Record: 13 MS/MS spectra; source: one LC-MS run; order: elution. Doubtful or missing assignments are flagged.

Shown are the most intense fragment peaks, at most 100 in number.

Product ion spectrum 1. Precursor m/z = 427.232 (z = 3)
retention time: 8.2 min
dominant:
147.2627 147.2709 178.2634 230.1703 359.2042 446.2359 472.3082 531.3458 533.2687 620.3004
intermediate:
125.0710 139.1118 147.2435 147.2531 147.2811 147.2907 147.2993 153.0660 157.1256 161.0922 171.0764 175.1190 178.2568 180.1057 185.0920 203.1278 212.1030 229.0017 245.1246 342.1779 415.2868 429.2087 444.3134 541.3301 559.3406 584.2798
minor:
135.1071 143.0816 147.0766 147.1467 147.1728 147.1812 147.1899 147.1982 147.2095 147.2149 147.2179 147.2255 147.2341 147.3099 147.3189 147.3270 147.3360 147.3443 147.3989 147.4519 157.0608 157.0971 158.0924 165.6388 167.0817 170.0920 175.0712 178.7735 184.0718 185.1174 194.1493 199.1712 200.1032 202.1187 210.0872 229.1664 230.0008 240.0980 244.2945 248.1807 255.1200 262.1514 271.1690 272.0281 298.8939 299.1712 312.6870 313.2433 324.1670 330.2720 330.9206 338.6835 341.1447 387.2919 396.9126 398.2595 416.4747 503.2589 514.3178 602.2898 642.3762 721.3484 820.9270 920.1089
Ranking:
* K[TMT6plex]GGSTSSSPSR (98%)
Assignments: 158.09 y1-NH3, 175.12 y1, 180.11 y3 2+, 230.17 tag ion, 245.12 y2-NH3, 262.15 y2, 271.17 b4-H2O 2+, 330.27 a1, 342.18 y3-NH3, 359.20 y3, 387.29 a2, 398.26 b2-NH3, 415.29 b2, 429.21 y4-NH3, 444.31 a3, 446.24 y4, 472.31 b3, 531.35 a4, 533.27 y5, 541.33 b4-H2O, 559.34 b4, 602.29 y6-H2O, 620.30 y6, 642.38 b5-H2O, 721.35 y7

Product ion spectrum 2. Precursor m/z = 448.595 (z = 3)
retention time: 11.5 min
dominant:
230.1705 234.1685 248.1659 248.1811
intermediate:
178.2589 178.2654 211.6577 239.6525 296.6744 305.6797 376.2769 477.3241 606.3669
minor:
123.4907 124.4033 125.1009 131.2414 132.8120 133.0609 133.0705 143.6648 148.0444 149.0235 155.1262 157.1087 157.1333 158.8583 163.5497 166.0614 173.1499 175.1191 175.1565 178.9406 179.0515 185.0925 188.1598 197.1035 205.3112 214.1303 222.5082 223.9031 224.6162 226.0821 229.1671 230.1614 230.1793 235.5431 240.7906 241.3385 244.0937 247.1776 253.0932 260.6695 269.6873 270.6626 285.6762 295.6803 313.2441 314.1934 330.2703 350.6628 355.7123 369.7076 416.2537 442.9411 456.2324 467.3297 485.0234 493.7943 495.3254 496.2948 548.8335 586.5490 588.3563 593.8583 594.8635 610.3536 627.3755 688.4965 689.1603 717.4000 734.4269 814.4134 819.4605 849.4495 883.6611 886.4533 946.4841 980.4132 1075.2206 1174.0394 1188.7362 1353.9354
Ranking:
* K[TMT6plex]HDQETK[TMT6plex] (50%)
* [TMT6plex]-KHDQETK[TMT6plex] (20%)
These differ only in where the modification sits.
Assignments, assuming the first: 230.16 y2-H2O 2+, 230.17 tag ion, 239.65 b2-NH3 2+, 248.17 b2 2+, 296.67 b3-H2O 2+, 305.68 b3 2+, 330.27 a1, 369.71 b4 2+, 376.28 y1, 467.33 a2, 477.32 y2, 495.33 b2, 588.36 y3-H2O, 606.37 y3, 610.35 b3, 717.40 y4-NH3, 734.43 y4, 849.45 y5

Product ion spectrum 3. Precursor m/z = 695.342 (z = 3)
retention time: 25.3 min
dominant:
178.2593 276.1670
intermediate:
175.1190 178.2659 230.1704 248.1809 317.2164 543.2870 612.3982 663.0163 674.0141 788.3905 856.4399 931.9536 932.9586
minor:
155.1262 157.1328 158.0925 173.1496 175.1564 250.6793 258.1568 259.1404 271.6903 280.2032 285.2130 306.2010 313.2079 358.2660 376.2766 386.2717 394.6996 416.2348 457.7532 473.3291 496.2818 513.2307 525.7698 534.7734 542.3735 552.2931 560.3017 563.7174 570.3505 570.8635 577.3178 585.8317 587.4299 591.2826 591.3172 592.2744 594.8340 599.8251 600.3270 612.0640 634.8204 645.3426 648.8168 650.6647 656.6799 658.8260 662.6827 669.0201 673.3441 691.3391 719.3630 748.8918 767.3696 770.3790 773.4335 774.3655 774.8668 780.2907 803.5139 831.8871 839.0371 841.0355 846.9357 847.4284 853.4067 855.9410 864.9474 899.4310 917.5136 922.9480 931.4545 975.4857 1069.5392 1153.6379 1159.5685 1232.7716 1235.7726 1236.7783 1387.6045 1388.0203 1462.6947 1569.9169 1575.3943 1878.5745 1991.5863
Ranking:
* [TMT6plex]-RRS[Phospho]ESSGNLPSNVDTR (85%)
* [TMT6plex]-RRSES[Phospho]SGNLPSNVDTR (10%)
These differ only in where the modification sits.
Assignments, assuming the first: 158.09 y1-NH3, 175.12 y1, 230.17 tag ion, 258.16 y2-H2O, 259.14 y2-NH3, 271.69 b2 2+, 276.17 y2, 306.20 b3-H3PO4 2+, 386.27 b1, 394.70 y7 2+, 457.75 b6-H3PO4 2+, 513.23 internal PSNVD, 542.37 b2, 543.29 b8-H3PO4 2+, 592.27 b8 2+, 599.83 b9-H3PO4 2+, 600.33 b9-H3PO4 2+ 13C, 648.82 b9 2+, 662.68 parent-H3PO4 3+, 663.02 parent-H3PO4 3+ 13C, 691.34 y6, 748.89 b12-H3PO4 2+, 770.38 y7-H2O, 788.39 y7, 855.94 b14-H3PO4 2+, 1159.57 y11, 1462.69 b11-H2O

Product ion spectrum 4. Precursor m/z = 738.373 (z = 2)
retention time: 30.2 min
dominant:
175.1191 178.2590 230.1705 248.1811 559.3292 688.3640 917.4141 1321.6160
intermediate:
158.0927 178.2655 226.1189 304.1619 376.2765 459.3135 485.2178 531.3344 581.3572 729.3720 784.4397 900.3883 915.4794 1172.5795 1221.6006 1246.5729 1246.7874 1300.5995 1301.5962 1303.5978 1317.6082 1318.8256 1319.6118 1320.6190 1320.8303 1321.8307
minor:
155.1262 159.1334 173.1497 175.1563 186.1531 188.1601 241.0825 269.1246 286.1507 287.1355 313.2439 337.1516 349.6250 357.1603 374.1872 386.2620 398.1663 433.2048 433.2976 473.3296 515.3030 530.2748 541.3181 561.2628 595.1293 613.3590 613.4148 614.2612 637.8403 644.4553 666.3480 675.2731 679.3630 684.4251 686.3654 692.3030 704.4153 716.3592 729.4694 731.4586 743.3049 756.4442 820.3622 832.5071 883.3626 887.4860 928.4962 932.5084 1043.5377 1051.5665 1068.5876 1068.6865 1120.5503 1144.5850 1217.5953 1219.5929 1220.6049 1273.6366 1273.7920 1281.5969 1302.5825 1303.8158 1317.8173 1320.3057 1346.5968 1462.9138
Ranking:
* [TMT6plex]-TK[Succinyl]PQMQEER (90%)
Assignments: 158.09 y1-NH3, 175.12 y1, 230.17 tag ion, 286.15 y2-H2O, 287.14 y2-NH3, 304.16 y2, 357.16 internal PQM, 433.20 y3, 485.22 internal PQMQ, 531.33 a2, 541.32 b2-H2O, 559.33 b2, 561.26 y4, 614.26 internal PQMQE, 675.27 y5-NH3, 692.30 y5, 729.37 parent-H2O 2+, 743.30 internal PQMQEE, 756.44 a4, 784.44 b4, 820.36 y6, 887.49 a5, 900.39 y7-NH3, 915.48 b5, 917.41 y7, 1043.54 b6, 1144.59 a7, 1172.58 b7

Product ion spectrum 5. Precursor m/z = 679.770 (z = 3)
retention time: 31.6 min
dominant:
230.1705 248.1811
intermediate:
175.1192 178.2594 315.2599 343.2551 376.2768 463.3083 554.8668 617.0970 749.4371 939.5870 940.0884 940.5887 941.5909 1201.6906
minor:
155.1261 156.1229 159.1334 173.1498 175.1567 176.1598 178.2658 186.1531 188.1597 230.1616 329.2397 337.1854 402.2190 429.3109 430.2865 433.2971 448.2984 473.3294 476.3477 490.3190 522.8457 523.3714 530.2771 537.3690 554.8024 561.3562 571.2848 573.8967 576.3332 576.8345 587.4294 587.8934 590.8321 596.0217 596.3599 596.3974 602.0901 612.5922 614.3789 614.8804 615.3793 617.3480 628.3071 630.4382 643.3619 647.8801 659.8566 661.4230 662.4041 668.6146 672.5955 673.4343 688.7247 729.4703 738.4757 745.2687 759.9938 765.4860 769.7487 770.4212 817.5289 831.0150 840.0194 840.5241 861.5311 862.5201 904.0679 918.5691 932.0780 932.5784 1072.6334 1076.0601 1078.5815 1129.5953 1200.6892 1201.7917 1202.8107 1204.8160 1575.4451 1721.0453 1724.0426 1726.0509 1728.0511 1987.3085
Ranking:
* [TMT6plex]-K[TMT6plex]K[TMT6plex]ETISTANK[TMT6plex] picked at isotope +1 (90%)
Assignments: 230.17 tag ion, 376.28 y1, 490.32 y2, 537.37 b3 2+, 561.36 y3, 587.43 b1, 587.89 b4 2+, 662.40 y4, 673.43 parent-H2O 3+, 729.47 b7-H2O 2+, 738.48 b7 2+, 749.44 y5, 765.49 b8-NH3 2+, 831.02 b9 2+, 862.52 y6

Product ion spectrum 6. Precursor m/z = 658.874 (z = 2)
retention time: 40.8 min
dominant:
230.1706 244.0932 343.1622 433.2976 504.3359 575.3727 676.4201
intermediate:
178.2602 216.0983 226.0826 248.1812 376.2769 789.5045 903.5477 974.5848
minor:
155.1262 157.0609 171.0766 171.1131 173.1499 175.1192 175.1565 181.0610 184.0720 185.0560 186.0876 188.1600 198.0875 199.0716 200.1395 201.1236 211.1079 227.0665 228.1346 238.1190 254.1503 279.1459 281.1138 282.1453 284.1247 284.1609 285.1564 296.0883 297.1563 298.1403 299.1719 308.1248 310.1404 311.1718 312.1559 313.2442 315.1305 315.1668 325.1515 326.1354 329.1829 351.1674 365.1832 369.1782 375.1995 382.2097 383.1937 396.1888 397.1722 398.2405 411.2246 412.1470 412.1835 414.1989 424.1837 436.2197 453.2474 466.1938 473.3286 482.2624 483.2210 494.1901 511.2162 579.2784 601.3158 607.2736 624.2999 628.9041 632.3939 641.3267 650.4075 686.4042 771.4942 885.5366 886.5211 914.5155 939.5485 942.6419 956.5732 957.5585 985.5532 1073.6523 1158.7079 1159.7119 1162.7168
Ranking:
* NEVANLTAAGK[TMT6plex] (99%)
Assignments: 171.11 internal VA, 186.09 internal AN, 200.14 internal NL-CO, 216.10 a2, 226.08 b2-H2O, 227.07 b2-NH3, 228.13 internal NL, 230.17 tag ion, 244.09 b2, 285.16 internal VAN, 299.17 internal ANL, 311.17 internal NLT-H2O, 315.17 a3, 325.15 b3-H2O, 326.14 b3-NH3, 329.18 internal NLT, 343.16 b3, 376.28 y1, 396.19 b4-H2O, 397.17 b4-NH3, 398.24 internal VANL, 414.20 b4, 433.30 y2, 504.34 y3, 511.22 b5-NH3, 575.37 y4, 624.30 b6-NH3, 641.33 b6, 676.42 y5, 771.49 y6-H2O, 789.50 y6, 885.54 y7-H2O, 886.52 y7-NH3, 903.55 y7, 956.57 y8-H2O, 957.56 y8-NH3, 974.58 y8, 1073.65 y9

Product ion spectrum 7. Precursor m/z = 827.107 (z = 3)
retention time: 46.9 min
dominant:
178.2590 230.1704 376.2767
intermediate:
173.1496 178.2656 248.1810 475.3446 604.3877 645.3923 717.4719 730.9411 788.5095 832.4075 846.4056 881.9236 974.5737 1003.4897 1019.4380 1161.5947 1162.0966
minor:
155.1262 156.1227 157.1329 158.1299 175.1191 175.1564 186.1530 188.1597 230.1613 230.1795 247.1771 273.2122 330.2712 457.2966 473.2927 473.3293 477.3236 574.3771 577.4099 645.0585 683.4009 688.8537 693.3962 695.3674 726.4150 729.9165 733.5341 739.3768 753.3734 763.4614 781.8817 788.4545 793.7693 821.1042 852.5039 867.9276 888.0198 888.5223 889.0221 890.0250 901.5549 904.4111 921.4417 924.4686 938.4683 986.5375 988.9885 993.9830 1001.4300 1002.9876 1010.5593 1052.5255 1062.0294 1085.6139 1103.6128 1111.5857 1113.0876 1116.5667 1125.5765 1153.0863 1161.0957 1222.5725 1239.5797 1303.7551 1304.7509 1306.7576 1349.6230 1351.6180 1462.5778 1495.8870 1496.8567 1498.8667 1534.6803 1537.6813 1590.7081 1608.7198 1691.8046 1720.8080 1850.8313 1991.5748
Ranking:
* [TMT6plex]-SDEDK[Succinyl]DK[TMT6plex]EGEALEVK[TMT6plex] (65%)
Assignments: 230.17 tag ion, 376.28 y1, 475.34 y2, 604.39 y3, 688.85 b7 2+, 717.47 y4, 730.94 y9 2+, 753.37 b8 2+, 781.88 b9 2+, 788.45 y10 2+, 788.51 y5, 821.10 parent-H2O 3+, 846.41 b10 2+, 881.92 b11 2+, 904.41 b5, 938.47 b12 2+, 974.57 y7, 993.98 b13-H2O 2+, 1001.43 b6-H2O, 1002.99 b13 2+, 1003.49 b13 2+ 13C, 1019.44 b6, 1052.53 b14 2+, 1085.61 y8-H2O, 1103.61 y8, 1691.80 b10

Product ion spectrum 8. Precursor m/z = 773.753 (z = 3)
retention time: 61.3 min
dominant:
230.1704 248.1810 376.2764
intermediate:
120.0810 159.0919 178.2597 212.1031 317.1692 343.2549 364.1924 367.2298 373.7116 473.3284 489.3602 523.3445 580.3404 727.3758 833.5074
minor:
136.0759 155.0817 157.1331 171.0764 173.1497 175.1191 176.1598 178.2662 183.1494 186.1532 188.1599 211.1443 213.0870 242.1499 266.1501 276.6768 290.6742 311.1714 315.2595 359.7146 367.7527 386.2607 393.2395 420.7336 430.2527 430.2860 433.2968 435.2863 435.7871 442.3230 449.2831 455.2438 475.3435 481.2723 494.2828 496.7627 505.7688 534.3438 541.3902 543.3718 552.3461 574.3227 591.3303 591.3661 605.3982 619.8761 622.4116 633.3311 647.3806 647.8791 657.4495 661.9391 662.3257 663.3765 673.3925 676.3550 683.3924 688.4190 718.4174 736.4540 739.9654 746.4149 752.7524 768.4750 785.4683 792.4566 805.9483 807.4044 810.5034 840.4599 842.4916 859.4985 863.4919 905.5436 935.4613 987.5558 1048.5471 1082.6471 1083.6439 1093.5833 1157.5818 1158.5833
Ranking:
* [TMT6plex]-HNVM[Oxidation]ISTEWAAPNVFK[TMT6plex] picked at isotope +1 (99%)
Assignments: 120.08 F immonium, 159.09 W immonium, 230.17 tag ion, 290.67 b3 2+, 311.17 internal PNV, 364.19 b4 2+, 367.23 b1, 376.28 y1, 420.73 b5 2+, 455.24 b6-H2O 2+, 481.27 b2, 505.77 b7-H2O 2+, 523.34 y2, 552.35 a3, 580.34 b3, 622.41 y3, 663.38 b4-CH4SO, 727.38 b4, 736.45 y4, 833.51 y5, 840.46 b5, 863.49 b6-CH4SO, 1093.58 b8-CH4SO, 1157.58 b8, 1158.58 b8 13C

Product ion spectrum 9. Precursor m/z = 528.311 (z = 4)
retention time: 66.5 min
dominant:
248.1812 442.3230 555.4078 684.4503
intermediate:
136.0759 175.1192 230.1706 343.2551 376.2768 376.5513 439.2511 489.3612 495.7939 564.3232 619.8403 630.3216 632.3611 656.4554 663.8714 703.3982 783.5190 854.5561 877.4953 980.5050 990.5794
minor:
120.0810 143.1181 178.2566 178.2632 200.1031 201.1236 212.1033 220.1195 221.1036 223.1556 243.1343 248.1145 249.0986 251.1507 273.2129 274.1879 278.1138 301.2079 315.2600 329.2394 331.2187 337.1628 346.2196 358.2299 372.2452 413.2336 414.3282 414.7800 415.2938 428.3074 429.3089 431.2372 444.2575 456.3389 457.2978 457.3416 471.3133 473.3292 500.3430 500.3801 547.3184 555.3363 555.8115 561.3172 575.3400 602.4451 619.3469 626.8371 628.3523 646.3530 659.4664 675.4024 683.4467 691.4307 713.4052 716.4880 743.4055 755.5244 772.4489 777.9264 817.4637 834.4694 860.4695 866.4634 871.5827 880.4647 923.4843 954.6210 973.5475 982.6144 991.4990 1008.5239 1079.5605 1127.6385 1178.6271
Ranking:
* [TMT6plex]-VIIEVM[Oxidation]K[TMT6plex]EYILER picked at isotope +1 (90%)
Assignments: 136.08 Y immonium, 175.12 y1, 230.17 tag ion, 329.24 b1, 414.33 a2, 442.32 b2, 555.41 b3, 656.46 a4, 663.87 y8 2+, 684.45 b4, 713.41 y9 2+, 755.52 a5, 777.93 y10 2+, 783.52 b5, 834.47 y11 2+

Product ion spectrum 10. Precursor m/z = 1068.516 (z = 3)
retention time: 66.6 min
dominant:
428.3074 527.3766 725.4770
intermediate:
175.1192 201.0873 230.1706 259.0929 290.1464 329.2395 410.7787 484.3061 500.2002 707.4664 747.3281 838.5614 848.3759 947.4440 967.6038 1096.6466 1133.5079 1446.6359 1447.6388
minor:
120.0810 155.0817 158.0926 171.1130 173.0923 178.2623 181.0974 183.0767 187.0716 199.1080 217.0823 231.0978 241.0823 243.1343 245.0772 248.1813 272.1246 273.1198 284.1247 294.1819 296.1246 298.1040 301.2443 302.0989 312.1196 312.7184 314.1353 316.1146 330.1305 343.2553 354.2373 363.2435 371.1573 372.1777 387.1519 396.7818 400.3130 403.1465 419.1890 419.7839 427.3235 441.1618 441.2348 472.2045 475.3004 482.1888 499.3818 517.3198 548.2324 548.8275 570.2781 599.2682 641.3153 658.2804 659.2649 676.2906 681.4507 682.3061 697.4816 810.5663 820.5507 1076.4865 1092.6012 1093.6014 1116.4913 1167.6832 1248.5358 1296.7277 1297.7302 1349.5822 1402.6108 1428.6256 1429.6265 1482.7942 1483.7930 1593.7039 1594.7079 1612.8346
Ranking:
* [TMT6plex]-VVVPTIEEAEANEFPTDGEVTAQEEDR (99%)
Assignments: 120.08 F immonium, 155.08 internal TA-H2O, 158.09 y1-NH3, 171.11 internal PT-CO, 173.09 internal TA, 175.12 y1, 181.10 internal PT-H2O, 183.08 internal EA-H2O, 187.07 internal GE, 199.11 internal PT, 201.09 internal EA, 217.08 internal TD, 230.17 tag ion, 231.10 internal EE-CO, 241.08 internal EE-H2O, 243.13 internal IE, 245.08 internal ED, 259.09 internal EE, 272.12 internal AEA, 273.12 y2-NH3, 290.15 y2, 296.12 internal PTD-H2O, 301.24 a1, 302.10 internal DGE, 312.12 internal EEA-H2O, 314.14 internal PTD, 329.24 b1, 330.13 internal EEA, 371.16 internal PTDG, 372.18 internal IEE, 387.15 internal QEE, 400.31 a2, 403.15 internal TDGE, 419.19 y3, 428.31 b2, 441.23 internal PTIE, 499.38 a3, 500.20 internal PTDGE, 527.38 b3, 548.23 y4, 570.28 internal PTIEE, 599.27 internal PTDGEV, 641.32 internal PTIEEA, 658.28 y5-H2O, 659.26 y5-NH3, 676.29 y5, 697.48 a5, 707.47 b5-H2O, 725.48 b5, 747.33 y6, 810.57 a6, 820.55 b6-H2O, 838.56 b6, 848.38 y7, 947.44 y8, 967.60 b7, 1076.49 y9, 1096.65 b8, 1116.49 y10-NH3, 1133.51 y10, 1167.68 b9, 1248.54 y11, 1296.73 b10, 1297.73 b10 13C, 1349.58 y12, 1428.63 y13-H2O, 1429.63 y13-H2O 13C, 1446.64 y13, 1447.64 y13 13C, 1593.70 y14, 1594.71 y14 13C

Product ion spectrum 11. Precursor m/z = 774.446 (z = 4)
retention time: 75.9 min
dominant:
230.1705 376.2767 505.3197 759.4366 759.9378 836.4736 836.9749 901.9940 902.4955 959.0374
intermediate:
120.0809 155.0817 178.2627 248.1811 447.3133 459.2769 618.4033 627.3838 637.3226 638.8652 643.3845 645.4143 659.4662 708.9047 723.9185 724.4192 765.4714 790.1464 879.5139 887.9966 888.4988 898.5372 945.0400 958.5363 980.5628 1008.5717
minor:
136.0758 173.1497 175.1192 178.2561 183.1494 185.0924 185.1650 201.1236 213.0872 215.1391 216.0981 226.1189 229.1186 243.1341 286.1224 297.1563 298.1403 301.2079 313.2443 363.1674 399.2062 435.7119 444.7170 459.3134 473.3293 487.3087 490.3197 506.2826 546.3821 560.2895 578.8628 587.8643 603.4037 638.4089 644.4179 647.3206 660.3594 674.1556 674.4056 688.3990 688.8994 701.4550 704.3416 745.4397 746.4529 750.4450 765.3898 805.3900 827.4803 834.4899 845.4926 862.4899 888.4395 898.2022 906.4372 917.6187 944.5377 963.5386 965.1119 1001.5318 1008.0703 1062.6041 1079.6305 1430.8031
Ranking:
* [TMT6plex]-AGTPAPLARPDVAAPGMLVVTNFLEK[TMT6plex] picked at isotope +1 (99%)
Assignments: 120.08 F immonium, 226.12 internal APG, 230.17 tag ion, 286.12 internal PGM, 297.16 internal AAPG, 301.21 b1, 363.17 internal TNF, 376.28 y1, 399.21 internal PGML, 459.28 b3, 487.31 y2-H2O, 505.32 y2, 618.40 y3, 638.87 b11 2+, 688.40 b12 2+, 688.90 b12 2+ 13C, 723.92 b13 2+, 724.42 b6, 759.44 b14 2+, 759.94 b14 2+ 13C, 765.47 y4, 836.47 b16 2+, 836.97 b16 2+ 13C, 862.49 y5-NH3, 879.51 y5, 901.99 b17 2+, 902.50 b17 2+ 13C, 958.54 b18 2+, 959.04 b18 2+ 13C, 963.54 y6-NH3, 980.56 y6, 1008.07 b19 2+, 1008.57 b19 2+ 13C, 1062.60 y7-NH3, 1079.63 y7

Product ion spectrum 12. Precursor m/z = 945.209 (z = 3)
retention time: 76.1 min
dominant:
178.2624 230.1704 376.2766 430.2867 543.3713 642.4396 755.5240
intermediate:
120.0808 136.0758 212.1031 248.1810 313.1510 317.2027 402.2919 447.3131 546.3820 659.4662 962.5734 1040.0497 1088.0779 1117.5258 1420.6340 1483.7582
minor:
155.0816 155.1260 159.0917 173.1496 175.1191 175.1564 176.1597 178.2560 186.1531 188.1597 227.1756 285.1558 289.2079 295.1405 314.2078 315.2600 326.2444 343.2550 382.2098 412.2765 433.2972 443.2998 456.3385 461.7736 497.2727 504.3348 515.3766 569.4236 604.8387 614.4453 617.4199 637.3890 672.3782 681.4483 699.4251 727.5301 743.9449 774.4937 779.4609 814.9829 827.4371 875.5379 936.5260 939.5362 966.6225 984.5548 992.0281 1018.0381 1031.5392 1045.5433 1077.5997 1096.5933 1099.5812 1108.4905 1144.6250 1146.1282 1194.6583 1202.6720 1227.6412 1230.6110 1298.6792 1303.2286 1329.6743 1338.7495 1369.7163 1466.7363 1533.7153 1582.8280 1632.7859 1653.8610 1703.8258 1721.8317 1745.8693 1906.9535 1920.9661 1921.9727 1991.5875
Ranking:
* [TMT6plex]-SLLVIPNTLAVNAAQDSTDLVAK[TMT6plex], carrying a sodium ion in place of a proton (+21.982 Da) at an undetermined site (90%)
Assignments: 212.10 internal PN, 227.18 internal LL, 230.17 tag ion, 285.16 internal AVN, 289.21 a1, 295.14 internal PNT-H2O, 313.15 internal PNT, 317.20 b1, 326.24 internal LLV, 376.28 y1, 402.29 a2, 412.28 b2-H2O, 430.29 b2, 447.31 y2, 497.27 internal PNTLA, 515.38 a3, 543.37 b3, 546.38 y3, 614.45 a4, 642.44 b4, 659.47 y4, 727.53 a5, 755.52 b5, 774.49 y5, 827.44 y14 2+, 875.54 y6, 939.54 parent-NH3 3+, 962.57 y7, 966.62 b7, 1031.54 y18-NH3 2+, 1040.05 y18 2+, 1088.08 y19-NH3 2+, 1096.59 y19 2+, 1099.58 y8, 1146.13 y20 2+, 1202.67 y21 2+, 1227.64 y9, 1298.68 y10, 1369.72 y11, 1466.74 y12-NH3, 1483.76 y12, 1582.83 y13, 1653.86 y14

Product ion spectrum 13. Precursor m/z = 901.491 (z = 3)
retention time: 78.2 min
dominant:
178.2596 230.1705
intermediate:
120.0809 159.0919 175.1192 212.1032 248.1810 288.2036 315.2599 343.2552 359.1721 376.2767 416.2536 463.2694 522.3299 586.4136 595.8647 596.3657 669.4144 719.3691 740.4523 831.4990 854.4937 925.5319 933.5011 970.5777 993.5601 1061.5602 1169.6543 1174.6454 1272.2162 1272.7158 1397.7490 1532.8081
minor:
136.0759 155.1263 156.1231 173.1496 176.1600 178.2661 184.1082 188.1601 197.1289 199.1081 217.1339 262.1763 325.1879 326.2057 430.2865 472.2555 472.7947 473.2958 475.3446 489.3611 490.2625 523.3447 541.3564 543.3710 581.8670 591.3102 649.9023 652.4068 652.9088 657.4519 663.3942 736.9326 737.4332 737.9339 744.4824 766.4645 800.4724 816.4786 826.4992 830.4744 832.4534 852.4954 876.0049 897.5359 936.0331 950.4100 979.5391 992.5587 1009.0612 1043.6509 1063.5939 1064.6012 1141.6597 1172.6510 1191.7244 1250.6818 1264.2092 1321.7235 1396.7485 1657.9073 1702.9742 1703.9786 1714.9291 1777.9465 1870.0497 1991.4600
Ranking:
* [TMT6plex]-IPTQANAPFPNFIQTIQTTVDR picked at isotope +1 (99%)
Assignments: 120.08 F immonium, 175.12 y1, 230.17 tag ion, 315.26 a1, 343.26 b1, 359.17 internal FPN, 472.26 y4-H2O, 490.26 y4, 523.34 b3-H2O, 541.36 b3, 591.31 y5, 669.41 b4, 719.37 y6, 740.45 b5, 826.50 a6, 832.45 y7, 854.49 b6, 897.54 a7, 925.53 b7, 933.50 y8, 1061.56 y9, 1141.66 a9, 1169.65 b9, 1174.65 y10, 1321.72 y11, 1532.81 y13

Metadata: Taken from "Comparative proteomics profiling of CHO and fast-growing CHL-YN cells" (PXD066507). The biological material was derived from Cricetulus griseus. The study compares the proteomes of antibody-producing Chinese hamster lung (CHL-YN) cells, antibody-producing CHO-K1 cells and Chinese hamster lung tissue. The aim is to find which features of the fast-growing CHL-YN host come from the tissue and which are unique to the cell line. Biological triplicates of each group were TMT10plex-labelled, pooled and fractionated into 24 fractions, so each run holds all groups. Experimental condition: tmt channels: CHO-K1-IgG cells, CHL-YN-IgG cells, lung tissue (triplicates); fraction: 24. The enzyme used for digestion was trypsin. Precursors were fragmented using HCD; instrument: Orbitrap Fusion Lumos.